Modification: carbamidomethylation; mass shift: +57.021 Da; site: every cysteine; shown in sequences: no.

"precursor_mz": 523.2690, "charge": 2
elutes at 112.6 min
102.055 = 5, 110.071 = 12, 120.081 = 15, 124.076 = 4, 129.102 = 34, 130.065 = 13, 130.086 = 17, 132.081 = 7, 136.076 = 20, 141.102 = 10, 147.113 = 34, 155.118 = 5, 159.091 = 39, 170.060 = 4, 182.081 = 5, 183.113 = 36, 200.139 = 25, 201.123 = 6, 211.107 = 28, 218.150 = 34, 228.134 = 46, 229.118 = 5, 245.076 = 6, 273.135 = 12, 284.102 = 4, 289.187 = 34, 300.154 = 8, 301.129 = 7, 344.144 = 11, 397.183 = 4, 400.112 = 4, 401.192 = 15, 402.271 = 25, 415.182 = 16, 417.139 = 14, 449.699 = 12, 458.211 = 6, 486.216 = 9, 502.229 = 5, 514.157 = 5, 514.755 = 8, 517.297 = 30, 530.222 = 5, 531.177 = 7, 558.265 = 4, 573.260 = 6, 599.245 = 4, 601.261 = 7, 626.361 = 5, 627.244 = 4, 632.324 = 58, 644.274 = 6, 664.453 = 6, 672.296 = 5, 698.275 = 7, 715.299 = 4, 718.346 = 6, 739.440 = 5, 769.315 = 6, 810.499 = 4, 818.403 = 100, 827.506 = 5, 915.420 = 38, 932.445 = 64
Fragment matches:
147.113  y1+ +K
218.150  y2+ +A
289.187  y3+ +A
402.271  y4+ +L
517.297  y5+ +D
632.324  y6+ +D
818.403  y7+ +W
932.445  y8+ +N
228.134  b2+ +IN
129.102  y1-H2O+
130.086  y1-NH3+
201.123  y2-NH3+
401.192  y7-NH3++
915.420  y8-NH3+
458.211  y8-NH3++
211.107  b2-NH3+
397.183  b3-NH3+
627.244  b5-NH3+
200.139  a2+
514.755  precursor-NH3++
229.118  internal DL
273.135  internal NW-CO
300.154  internal DLA
301.129  internal NW
344.144  internal DDL
415.182  internal DDLA
417.139  internal WDD
530.222  internal WDDL
159.091  W immonium
Interpretation: INWDDLAAK - 0.99
Modifications: none | Monoisotopic mass: 1044.5240 Da | Intensity explained: 73% | From protein: Ribosomal protein S6 kinase alpha-5 (RPS6KA5, O75582) | Protein positions: 321-329 | Species: Homo sapiens | Measured neutral mass: 1044.523 Da | Residues whose order the peaks leave open: none

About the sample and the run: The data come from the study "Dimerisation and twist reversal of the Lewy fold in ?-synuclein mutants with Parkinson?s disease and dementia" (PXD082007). The sample originates from Homo sapiens. Sample details: material: brain; extract: sarkosyl-insoluble fraction; method: label-free LC-MS/MS, Q Exactive Plus. The digestion used trypsin. Frag. method: HCD.